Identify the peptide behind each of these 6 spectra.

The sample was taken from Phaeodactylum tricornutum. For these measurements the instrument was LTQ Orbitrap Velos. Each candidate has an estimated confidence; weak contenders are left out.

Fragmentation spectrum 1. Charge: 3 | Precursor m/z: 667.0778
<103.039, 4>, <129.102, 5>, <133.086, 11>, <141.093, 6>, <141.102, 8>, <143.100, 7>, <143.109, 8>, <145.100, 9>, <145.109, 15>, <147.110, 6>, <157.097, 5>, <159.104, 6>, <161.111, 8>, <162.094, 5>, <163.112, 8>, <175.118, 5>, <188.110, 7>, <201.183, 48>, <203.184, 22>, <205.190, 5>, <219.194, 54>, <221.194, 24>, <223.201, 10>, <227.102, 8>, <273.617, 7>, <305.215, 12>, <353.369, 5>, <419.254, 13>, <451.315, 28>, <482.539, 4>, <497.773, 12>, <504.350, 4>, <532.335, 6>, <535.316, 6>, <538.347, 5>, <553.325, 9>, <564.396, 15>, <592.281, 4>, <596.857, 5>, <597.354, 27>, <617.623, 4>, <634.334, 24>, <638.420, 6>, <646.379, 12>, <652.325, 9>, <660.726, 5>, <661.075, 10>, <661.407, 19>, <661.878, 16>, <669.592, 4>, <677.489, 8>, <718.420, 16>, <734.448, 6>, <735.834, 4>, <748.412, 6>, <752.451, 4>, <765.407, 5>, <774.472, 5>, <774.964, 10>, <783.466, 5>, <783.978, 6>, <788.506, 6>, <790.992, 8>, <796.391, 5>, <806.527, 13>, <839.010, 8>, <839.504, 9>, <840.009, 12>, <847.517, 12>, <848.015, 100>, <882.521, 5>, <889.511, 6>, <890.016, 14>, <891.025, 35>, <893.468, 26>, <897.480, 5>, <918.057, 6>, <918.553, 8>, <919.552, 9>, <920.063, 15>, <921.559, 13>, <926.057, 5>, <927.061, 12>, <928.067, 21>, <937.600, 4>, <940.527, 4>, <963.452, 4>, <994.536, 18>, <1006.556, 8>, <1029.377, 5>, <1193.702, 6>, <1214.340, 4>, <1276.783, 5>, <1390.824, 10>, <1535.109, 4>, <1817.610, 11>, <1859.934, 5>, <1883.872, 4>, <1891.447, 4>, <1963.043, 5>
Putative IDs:
  [iTRAQ8plex]-NLNK[iTRAQ8plex]DELLK[iTRAQ8plex] (99%)
Bonds covered: 8 of 8
Fragment assignments: {"305.22": "intact tag", "419.25": "b1", "451.32": "y1", "504.35": "a2", "532.34": "b2", "564.40": "y2", "597.35": "b5++", "646.38": "b3", "661.08": "parent-H2O+++", "661.41": "parent-NH3+++", "661.88": "b6++", "677.49": "y3", "718.42": "b7++", "734.45": "y7++", "774.96": "b8++", "788.51": "y4-H2O", "790.99": "y8++", "806.53": "y4", "921.56": "y5", "1193.70": "b5"}

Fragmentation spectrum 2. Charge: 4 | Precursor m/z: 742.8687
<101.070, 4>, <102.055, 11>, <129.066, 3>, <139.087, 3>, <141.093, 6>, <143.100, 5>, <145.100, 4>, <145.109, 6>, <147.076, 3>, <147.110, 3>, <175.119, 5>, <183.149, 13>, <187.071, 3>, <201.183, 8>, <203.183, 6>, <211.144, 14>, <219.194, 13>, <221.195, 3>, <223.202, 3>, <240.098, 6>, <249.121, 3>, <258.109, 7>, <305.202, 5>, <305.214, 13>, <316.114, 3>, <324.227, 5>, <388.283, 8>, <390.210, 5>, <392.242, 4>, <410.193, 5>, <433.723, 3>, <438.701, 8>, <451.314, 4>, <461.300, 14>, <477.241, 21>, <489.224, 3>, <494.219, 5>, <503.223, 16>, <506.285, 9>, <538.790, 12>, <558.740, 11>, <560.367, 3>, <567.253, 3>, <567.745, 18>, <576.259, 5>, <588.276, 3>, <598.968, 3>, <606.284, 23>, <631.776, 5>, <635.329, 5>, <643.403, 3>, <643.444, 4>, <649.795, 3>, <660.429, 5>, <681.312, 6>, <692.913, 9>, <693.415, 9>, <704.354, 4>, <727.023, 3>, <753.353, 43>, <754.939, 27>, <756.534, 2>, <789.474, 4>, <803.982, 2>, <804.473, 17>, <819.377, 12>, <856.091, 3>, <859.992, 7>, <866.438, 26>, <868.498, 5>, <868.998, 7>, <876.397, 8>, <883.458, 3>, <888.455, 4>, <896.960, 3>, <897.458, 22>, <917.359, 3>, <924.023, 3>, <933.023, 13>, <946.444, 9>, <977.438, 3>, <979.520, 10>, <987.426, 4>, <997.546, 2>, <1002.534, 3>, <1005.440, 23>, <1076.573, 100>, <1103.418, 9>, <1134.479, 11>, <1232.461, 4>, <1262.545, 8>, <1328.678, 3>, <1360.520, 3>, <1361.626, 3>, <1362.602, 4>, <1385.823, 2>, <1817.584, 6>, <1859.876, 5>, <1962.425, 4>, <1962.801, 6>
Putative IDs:
  [iTRAQ8plex]-SNES[Phospho]DGEEQVK[iTRAQ8plex]PLLFESSQR picked at isotope +1 (99%)
Bonds covered: 17 of 19
Fragment assignments: {"101.07": "imm Q", "102.06": "imm E", "175.12": "y1", "183.15": "PL-CO internal", "187.07": "GE internal", "211.14": "PL internal", "240.10": "EQ-H2O internal", "258.11": "EQ internal", "305.21": "intact tag", "316.11": "GEE internal", "324.23": "PLL internal", "390.21": "y3", "392.24": "b1", "433.72": "y7++", "477.24": "y4", "506.29": "b2", "538.79": "y9++", "588.28": "y5-H2O", "606.28": "y5", "635.33": "b3", "643.44": "K[iTRAQ8plex]PL internal", "660.43": "QVK[iTRAQ8plex] internal", "704.35": "b4-H3PO4", "753.35": "y6", "754.94": "y10++", "756.53": "K[iTRAQ8plex]PLL internal", "789.47": "EQVK[iTRAQ8plex] internal", "804.47": "y11++", "819.38": "b5-H3PO4", "859.99": "y12-NH3++", "866.44": "y7", "868.50": "y12++", "869.00": "y12++ 13C", "876.40": "b6-H3PO4", "897.46": "b11-H3PO4++", "917.36": "b5", "924.02": "y13-H2O++", "933.02": "y13++", "946.44": "b11++", "979.52": "y8", "997.55": "y14++", "1002.53": "b13-H3PO4++", "1005.44": "b7-H3PO4", "1076.57": "y9", "1103.42": "b7", "1134.48": "b8-H3PO4", "1232.46": "b8", "1262.55": "b9-H3PO4", "1360.52": "b9"}

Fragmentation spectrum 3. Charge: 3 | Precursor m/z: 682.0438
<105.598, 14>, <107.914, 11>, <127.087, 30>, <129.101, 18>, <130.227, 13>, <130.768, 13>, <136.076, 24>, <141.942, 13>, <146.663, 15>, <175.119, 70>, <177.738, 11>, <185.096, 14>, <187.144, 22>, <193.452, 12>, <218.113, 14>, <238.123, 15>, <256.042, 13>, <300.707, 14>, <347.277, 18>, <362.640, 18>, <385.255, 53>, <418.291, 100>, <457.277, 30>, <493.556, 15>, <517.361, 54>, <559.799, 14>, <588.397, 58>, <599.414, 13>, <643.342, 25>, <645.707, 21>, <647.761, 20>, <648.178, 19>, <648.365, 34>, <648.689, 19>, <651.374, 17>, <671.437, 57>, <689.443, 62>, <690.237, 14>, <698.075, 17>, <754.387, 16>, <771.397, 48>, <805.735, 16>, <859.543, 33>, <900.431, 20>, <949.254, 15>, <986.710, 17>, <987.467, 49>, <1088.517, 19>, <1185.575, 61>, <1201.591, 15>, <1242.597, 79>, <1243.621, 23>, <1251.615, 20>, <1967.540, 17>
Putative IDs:
  [iTRAQ8plex]-IVATIGPTSEQEEPLR (99%)
Bonds covered: 13 of 15
Fragment assignments: {"175.12": "y1", "385.26": "y3", "418.29": "b1", "517.36": "b2", "588.40": "b3", "643.34": "y5", "671.44": "b4-H2O", "689.44": "b4", "754.39": "y6-NH3", "771.40": "y6", "859.54": "b6", "900.43": "y7", "987.47": "y8", "1088.52": "y9", "1185.58": "y10", "1242.60": "y11"}

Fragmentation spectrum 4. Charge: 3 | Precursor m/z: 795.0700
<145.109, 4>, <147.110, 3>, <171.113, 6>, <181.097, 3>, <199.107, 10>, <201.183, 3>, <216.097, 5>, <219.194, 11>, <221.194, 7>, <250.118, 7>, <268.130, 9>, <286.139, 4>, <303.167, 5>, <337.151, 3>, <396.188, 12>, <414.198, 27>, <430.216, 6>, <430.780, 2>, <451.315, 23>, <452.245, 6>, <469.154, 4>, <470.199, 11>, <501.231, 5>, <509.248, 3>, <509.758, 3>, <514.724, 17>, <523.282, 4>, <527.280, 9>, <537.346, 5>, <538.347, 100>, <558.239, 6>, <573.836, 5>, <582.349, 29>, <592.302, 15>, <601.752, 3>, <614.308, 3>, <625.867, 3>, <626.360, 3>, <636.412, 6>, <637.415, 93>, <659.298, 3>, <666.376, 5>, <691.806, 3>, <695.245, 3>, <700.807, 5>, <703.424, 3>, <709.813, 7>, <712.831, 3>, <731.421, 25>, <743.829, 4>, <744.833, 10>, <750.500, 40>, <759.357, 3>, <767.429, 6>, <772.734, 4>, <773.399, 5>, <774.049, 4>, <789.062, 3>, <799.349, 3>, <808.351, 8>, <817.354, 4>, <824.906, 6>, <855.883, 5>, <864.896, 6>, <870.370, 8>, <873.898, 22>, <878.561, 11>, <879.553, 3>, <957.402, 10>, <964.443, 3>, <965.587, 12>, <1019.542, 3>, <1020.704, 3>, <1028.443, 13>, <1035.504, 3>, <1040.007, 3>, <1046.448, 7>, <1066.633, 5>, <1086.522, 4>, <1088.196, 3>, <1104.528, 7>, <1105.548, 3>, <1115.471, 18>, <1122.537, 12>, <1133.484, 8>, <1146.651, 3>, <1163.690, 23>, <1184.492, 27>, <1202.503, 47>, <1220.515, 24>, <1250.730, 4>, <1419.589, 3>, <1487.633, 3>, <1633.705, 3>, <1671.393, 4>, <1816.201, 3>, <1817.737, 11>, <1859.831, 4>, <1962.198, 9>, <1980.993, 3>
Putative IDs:
  [iTRAQ8plex]-M[Oxidation]AS[Phospho]PTSASSPTSQLVSK[iTRAQ8plex] (99%)
Bonds covered: 12 of 16
Fragment assignments: {"171.11": "PT-CO internal", "181.10": "PT-H2O internal", "199.11": "PT internal", "216.10": "SQ internal", "268.13": "PTS-H2O internal", "286.14": "PTS internal", "414.20": "PTSQ internal", "430.78": "y5-H2O++", "451.32": "y1", "452.25": "b1", "523.28": "b2", "527.28": "PTSQL internal", "538.35": "y2", "573.84": "y8-NH3++", "582.35": "y8++", "592.30": "b3-H3PO4", "625.87": "y9++", "626.36": "y9++ 13C", "637.42": "y3", "750.50": "y4", "789.06": "parent-H2O+++", "870.37": "b5-H2O", "878.56": "y5", "879.55": "y5 13C", "957.40": "b6-H2O", "965.59": "y6", "1028.44": "b7-H2O", "1035.50": "b8-H3PO4", "1046.45": "b7", "1066.63": "y7", "1115.47": "b8-H2O", "1122.54": "b9-H3PO4", "1133.48": "b8", "1146.65": "y8-NH3", "1163.69": "y8", "1202.50": "b9-H2O", "1220.52": "b9", "1250.73": "y9", "1487.63": "b12-H2O", "1633.71": "b13"}

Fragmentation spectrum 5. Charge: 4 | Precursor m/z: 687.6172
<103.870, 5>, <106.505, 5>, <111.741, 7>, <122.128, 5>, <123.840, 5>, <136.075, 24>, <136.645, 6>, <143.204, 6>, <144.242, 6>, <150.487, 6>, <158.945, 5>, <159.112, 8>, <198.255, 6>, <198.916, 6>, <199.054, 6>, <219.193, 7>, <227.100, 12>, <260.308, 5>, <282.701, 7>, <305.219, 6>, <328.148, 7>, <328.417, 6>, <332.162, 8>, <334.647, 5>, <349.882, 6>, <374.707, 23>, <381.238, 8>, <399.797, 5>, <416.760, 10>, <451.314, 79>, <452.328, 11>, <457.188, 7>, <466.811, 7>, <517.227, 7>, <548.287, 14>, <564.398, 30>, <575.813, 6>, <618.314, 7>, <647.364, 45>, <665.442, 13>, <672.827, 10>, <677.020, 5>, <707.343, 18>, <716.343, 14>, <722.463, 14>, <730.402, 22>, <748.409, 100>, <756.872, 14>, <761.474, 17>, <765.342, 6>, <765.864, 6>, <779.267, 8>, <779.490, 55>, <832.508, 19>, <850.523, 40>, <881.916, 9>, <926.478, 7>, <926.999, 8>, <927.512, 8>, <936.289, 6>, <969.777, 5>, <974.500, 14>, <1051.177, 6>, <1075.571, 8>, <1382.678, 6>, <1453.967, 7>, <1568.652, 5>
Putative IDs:
  [iTRAQ8plex]-EGGVTPETETGSVYSVAGGTIK[iTRAQ8plex] (99%)
Bonds covered: 10 of 21
Fragment assignments: {"136.08": "imm Y", "227.10": "PE internal", "282.70": "y2++", "328.15": "TPE internal", "381.24": "y5-H2O++", "416.76": "y6-H2O++", "451.31": "y1", "457.19": "PETE internal", "548.29": "b3", "564.40": "y2", "647.36": "b4", "665.44": "y3", "722.46": "y4", "730.40": "b5-H2O", "748.41": "b5", "761.47": "y5-H2O", "779.49": "y5", "832.51": "y6-H2O", "850.52": "y6", "974.50": "b7"}

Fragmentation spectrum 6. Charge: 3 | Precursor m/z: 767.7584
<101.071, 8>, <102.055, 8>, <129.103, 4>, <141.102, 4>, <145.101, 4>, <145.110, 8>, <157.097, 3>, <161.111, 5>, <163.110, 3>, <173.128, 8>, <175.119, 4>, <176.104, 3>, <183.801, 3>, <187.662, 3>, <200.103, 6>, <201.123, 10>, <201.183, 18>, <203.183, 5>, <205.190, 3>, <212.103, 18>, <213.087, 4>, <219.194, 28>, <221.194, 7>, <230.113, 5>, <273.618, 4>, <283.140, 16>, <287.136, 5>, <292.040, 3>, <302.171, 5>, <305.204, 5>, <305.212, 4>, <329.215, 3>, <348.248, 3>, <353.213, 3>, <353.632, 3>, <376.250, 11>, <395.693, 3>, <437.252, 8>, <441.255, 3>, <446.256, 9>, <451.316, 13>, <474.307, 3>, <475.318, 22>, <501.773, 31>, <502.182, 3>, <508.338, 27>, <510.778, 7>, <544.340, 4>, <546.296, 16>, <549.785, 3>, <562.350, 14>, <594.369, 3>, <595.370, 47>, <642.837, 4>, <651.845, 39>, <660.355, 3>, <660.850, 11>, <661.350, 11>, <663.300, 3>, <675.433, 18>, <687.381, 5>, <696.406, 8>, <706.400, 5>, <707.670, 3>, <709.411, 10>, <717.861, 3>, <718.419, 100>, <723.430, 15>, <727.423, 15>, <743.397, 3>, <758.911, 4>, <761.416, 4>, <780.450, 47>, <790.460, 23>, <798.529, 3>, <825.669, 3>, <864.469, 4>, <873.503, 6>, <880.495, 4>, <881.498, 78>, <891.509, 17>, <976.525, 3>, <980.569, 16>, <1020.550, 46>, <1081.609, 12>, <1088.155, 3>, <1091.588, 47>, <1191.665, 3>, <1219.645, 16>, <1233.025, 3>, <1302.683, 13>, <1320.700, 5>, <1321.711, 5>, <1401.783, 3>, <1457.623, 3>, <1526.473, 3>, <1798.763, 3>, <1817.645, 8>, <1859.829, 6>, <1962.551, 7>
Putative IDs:
  [iTRAQ8plex]-AVSIDTEAQTVTGQSGK[iTRAQ8plex] picked at isotope +1 (99%)
Bonds covered: 16 of 16
Fragment assignments: {"101.07": "imm Q", "102.06": "imm E", "173.13": "SI-CO internal", "200.10": "AQ internal", "201.12": "SI internal", "212.10": "QT-H2O internal", "230.11": "QT internal", "287.14": "TGQ internal", "302.17": "TVT internal", "305.21": "intact tag", "353.21": "y4-H2O++", "376.25": "b1", "441.26": "y6++", "451.32": "y1", "475.32": "b2", "508.34": "y2", "544.34": "b3-H2O", "562.35": "b3", "595.37": "y3", "675.43": "b4", "706.40": "y4-NH3", "723.43": "y4", "761.42": "parent-H2O+++", "780.45": "y5", "790.46": "b5", "864.47": "y6-NH3", "873.50": "b6-H2O", "881.50": "y6", "891.51": "b6", "980.57": "y7", "1020.55": "b7", "1081.61": "y8", "1091.59": "b8", "1191.67": "y9-H2O", "1219.65": "b9", "1302.68": "b10-H2O", "1320.70": "b10", "1321.71": "b10 13C"}